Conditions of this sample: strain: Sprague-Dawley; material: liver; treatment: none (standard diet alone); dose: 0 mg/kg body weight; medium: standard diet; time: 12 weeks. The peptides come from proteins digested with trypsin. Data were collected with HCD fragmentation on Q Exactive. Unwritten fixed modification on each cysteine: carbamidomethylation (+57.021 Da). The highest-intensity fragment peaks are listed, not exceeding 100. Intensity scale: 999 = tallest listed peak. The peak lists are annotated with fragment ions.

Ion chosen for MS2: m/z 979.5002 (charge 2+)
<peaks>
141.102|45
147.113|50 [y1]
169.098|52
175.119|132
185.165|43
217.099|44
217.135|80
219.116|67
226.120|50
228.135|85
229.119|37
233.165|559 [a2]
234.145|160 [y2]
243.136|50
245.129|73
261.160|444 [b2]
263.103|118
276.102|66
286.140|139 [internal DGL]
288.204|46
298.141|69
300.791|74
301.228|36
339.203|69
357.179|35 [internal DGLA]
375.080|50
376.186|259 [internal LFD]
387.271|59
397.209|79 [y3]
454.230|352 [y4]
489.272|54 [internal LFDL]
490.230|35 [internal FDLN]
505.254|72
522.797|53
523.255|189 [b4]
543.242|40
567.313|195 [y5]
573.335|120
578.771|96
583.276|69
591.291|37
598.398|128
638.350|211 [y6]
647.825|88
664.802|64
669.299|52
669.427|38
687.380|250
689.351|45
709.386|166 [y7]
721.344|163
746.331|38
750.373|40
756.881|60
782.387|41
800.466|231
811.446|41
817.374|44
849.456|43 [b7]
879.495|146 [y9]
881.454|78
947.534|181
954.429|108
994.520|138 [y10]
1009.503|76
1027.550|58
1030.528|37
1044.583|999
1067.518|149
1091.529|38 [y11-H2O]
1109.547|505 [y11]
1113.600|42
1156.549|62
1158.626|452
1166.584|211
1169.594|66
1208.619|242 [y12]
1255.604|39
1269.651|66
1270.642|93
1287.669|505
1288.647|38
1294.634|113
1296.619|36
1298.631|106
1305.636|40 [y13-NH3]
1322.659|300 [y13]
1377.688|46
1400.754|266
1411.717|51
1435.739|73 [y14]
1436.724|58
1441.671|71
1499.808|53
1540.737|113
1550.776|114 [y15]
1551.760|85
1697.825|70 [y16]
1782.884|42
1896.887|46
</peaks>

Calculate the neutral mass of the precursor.
That works out to 1956.986 Da: (m/z − 1.00728) × 2.

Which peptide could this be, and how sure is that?
FLFDLNVDDGLAALGYSK
Posterior probability: 99%

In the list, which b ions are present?
b2, b4 and b7.

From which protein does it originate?
Hydroxyacid-oxoacid transhydrogenase, mitochondrial (Adhfe1, Q4QQW3), residues 410 to 427.

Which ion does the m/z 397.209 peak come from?
At m/z 397.209: y3, corresponding to the last 3 residues (YSK), charge 1+.

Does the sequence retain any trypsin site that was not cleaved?
No, none.